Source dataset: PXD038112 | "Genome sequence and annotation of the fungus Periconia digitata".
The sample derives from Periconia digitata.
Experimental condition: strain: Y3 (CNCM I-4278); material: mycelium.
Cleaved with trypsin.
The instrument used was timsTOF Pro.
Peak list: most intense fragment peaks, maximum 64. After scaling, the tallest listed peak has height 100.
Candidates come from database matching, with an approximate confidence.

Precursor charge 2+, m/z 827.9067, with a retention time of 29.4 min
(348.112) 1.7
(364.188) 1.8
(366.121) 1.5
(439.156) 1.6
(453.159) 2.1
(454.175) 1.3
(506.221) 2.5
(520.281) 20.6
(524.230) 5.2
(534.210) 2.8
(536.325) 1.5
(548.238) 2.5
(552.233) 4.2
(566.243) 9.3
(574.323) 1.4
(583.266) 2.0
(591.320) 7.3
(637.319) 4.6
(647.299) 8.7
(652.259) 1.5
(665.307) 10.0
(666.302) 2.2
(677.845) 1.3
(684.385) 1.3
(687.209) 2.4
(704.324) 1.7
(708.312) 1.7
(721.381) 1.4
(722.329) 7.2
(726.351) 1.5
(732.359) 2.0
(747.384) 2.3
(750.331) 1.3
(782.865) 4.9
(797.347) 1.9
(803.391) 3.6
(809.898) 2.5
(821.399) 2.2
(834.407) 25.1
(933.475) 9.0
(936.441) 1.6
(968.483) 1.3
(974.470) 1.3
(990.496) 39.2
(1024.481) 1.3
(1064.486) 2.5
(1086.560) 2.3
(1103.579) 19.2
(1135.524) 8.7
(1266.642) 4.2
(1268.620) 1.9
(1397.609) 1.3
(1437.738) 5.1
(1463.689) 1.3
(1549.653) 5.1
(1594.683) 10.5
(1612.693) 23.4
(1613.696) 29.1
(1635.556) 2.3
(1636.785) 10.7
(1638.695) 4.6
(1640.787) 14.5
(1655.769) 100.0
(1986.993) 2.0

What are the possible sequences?
VSDSYLGVDQAPTFR
P(correct): 99%

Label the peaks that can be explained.
* 364.188 = internal SYL
* 453.159 = internal SDSY
* 520.281 = y4
* 524.230 = a5
* 534.210 = b5-H2O
* 552.233 = b5
* 591.320 = y5
* 637.319 = a6
* 647.299 = b6-H2O
* 665.307 = b6
* 704.324 = b7-H2O
* 722.329 = b7
* 803.391 = b8-H2O
* 821.399 = b8
* 834.407 = y7
* 933.475 = y8
* 990.496 = y9
* 1064.486 = b10
* 1086.560 = y10-NH3
* 1103.579 = y10
* 1135.524 = b11
* 1266.642 = y11

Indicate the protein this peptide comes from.
Sec63-domain-containing protein (PDIGIT_LOCUS2232, A0A9W4U6D7), residues 2175 to 2189.

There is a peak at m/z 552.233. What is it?
Ion b5 is the peak at m/z 552.233: the first 5 residues (VSDSY), charge 1+.

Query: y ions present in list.
y4, y5, y7, y8, y9, y10 and y11.

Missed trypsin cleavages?
Count: 0.